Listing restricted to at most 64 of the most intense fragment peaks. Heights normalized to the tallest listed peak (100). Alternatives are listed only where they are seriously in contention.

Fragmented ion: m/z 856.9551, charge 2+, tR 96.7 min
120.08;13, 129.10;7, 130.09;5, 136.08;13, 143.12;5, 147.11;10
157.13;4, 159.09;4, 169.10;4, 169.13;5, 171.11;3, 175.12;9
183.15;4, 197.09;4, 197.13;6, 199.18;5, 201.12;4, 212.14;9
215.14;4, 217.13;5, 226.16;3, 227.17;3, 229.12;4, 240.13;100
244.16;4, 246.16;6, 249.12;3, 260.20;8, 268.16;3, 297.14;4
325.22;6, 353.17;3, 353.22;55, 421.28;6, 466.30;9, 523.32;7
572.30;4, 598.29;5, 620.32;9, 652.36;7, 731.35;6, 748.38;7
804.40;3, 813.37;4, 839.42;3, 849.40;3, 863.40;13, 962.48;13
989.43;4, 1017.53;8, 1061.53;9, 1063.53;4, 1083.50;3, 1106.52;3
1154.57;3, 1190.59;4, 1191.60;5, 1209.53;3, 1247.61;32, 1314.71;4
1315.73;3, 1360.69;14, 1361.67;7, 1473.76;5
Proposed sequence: [Delta:H(2)C(2)]-VNIIGEVVDQGSTDLK (90%)
Mods: an acetaldehyde adduct on the N-terminus | Theoretical neutral mass: 1711.8992 Da | Share of listed intensity explained: 68% | Backbone bonds with an ion: 11 of 15 | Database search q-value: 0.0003 | Source protein: Gamma-adducin (Add3, Q9QYB5) | Residues: 192-207 | Observed mass: 1711.896 Da | Residues whose order the peaks leave open: V1-N2, G11-D14
Labelled peaks: 129.10 y1-H2O; 130.09 y1-NH3; 143.12 int IG-CO; 147.11 y1; 171.11 int IG; 199.18 int II-CO; 201.12 int EV-CO; 212.14 a2; 227.17 int II; 229.12 int EV; 240.13 b2; 260.20 y2; 325.22 a3; 353.22 b3; 466.30 b4; 523.32 b5; 620.32 y6; 652.36 b6; 731.35 y7-NH3; 748.38 y7; 863.40 y8; 962.48 y9; 1061.53 y10; 1190.59 y11; 1191.60 y11 M+1; 1247.61 y12; 1360.69 y13; 1473.76 y14

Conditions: The sample is from Mus musculus. Jejunum enterocyte lysates (Triton X-100/NP40); lactose-agarose pull-down with on-bead trypsin/LysC digestion, or Gal3-His Ni-NTA pull-down, SDS-PAGE band, in-gel digestion, StageTip desalting; nanoLC-MS/MS on Q Exactive HF-X or Orbitrap Fusion. Cleaved with trypsin. Fragmentation = HCD.